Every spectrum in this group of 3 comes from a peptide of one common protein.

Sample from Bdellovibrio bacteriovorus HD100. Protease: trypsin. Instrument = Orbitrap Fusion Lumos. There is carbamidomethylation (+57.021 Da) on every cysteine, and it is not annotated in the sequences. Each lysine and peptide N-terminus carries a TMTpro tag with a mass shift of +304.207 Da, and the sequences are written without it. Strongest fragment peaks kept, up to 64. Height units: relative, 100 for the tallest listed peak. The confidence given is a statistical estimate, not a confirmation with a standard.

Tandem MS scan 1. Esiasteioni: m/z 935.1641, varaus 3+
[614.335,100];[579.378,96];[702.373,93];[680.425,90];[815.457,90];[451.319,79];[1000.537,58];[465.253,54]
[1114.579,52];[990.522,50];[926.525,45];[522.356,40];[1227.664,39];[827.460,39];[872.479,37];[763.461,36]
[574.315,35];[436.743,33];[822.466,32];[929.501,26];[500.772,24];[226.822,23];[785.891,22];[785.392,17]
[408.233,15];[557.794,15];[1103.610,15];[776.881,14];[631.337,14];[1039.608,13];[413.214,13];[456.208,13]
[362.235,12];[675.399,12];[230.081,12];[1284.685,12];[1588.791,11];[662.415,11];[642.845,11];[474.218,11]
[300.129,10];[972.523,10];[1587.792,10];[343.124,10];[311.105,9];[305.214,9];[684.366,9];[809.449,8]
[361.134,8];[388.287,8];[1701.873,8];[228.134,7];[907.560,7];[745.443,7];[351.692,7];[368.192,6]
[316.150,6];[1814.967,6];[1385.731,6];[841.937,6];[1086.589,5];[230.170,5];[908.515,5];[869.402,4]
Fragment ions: 579.378 y3+; 702.373 b5+; 680.425 y4+; 815.457 b6+; 451.319 y1+; 1000.537 b9+; 1114.579 b10+; 990.522 y6+; 926.525 y6-CH4SO+; 522.356 y2+; 1227.664 b11+; 827.460 y5+; 872.479 b7+; 763.461 y5-CH4SO+; 574.315 b3+; 929.501 b8+; 1103.610 y7+; 631.337 b4+; 1039.608 y7-CH4SO+; 362.235 b1+; 1284.685 b12+; 1588.791 b15+ M+1; 662.415 y4-H2O+; 300.129 int. GGAN; 1587.792 b15+; 311.105 int. YM[Oxidation]; 305.214 tag ion; 684.366 b5-H2O+; 809.449 y5-H2O+; 361.134 int. GTSD; 228.134 int. NL; 316.150 int. SDL; 1385.731 b13+; 1086.589 y7-NH3+
Possible peptides:
  GPDGALGGANLGTSDLLYM[Oxidation]TGAK (high)

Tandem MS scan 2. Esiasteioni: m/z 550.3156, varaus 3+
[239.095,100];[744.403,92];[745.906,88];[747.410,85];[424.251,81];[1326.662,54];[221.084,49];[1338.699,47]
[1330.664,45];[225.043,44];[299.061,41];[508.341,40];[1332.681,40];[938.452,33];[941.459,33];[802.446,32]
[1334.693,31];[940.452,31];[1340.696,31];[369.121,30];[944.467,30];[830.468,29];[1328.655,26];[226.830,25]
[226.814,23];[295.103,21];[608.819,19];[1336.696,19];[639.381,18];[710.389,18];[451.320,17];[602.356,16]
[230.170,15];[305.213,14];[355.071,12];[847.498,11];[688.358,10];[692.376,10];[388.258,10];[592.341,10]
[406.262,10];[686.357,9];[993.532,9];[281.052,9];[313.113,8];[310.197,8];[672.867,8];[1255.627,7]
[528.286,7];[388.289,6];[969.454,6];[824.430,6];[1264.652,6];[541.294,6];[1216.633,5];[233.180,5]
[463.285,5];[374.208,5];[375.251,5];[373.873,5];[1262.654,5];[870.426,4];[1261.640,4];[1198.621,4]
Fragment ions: 424.251 b5++; 508.341 y2+; 802.446 y4+; 830.468 b5-NH3+; 639.381 y3+; 451.320 y1+; 602.356 b3-NH3+; 305.213 tag ion; 847.498 b5+; 406.262 b1+; 993.532 b6-NH3+; 310.197 b3++; 463.285 b2+; 1198.621 b8+
Possible peptides:
  TGRLDYMGK (high)

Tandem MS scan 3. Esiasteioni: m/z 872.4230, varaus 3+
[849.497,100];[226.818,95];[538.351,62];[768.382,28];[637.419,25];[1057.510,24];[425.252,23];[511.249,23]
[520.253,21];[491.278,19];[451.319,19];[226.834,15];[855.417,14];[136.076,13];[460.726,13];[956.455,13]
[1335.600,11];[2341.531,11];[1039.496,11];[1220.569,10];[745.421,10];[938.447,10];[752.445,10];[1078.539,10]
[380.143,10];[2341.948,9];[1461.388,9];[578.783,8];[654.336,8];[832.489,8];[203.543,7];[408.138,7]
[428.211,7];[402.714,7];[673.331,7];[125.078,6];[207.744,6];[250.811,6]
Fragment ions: 849.497 y5+; 538.351 y2+; 768.382 b4+; 637.419 y3+; 1057.510 b7+; 425.252 y5++; 491.278 b2+; 451.319 y1+; 855.417 b5+; 136.076 immonium Y; 956.455 b6+; 1335.600 b9+; 1039.496 b7-H2O+; 1220.569 b8+; 938.447 b6-H2O+; 752.445 y4+; 380.143 int. TYD; 654.336 b3+; 408.138 int. YDE
Possible peptides:
  ADYNSTTYDESSQPDVSK (high)

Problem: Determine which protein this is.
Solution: Porin (Bd0459, Q6MQK7).

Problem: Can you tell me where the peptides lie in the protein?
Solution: ADYNSTTYDESSQPDVSK (29-46), TGRLDYMGK (51-59), GPDGALGGANLGTSDLLYMTGAK (134-156).

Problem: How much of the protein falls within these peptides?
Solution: Sequence coverage: 50/347 residues, 14%.